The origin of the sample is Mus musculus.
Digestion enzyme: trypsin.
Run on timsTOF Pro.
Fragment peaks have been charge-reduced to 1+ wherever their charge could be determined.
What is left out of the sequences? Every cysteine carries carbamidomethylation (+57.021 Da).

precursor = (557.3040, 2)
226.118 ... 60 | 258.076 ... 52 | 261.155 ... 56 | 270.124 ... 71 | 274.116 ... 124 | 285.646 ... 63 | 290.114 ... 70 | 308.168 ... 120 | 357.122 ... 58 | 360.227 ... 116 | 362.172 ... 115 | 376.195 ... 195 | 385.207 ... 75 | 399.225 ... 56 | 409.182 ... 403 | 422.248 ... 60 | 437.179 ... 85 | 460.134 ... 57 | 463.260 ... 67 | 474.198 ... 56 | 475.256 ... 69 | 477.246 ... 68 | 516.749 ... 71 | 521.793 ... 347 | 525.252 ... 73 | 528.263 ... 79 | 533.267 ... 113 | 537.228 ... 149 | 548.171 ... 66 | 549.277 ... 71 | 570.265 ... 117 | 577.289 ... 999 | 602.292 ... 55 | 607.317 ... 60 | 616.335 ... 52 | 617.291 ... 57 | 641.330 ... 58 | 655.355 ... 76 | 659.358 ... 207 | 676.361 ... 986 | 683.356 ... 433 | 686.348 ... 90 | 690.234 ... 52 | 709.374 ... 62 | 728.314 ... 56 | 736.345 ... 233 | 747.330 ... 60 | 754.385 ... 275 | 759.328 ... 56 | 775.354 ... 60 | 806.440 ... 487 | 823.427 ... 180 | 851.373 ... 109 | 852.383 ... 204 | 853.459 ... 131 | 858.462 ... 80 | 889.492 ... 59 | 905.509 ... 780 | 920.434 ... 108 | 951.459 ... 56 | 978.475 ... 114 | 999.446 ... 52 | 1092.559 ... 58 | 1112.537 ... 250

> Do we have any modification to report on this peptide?
No modification to report.

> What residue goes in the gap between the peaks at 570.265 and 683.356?
That is a gap of 113.091, so it matches leucine or isoleucine (L/I) (residue mass 113.084).

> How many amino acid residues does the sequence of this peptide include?
10 residues long.

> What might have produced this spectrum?
AHVFDLAVNK, probability 99%

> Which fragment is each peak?
261.155 [y2], 308.168 [b3], 360.227 [y3], 362.172 [internal-VFD], 399.225 [internal-DLAV], 475.256 [b9-H2O++], 521.793 [y9++], 570.265 [b5], 655.355 [a6], 683.356 [b6], 754.385 [b7], 806.440 [y7], 853.459 [b8], 905.509 [y8]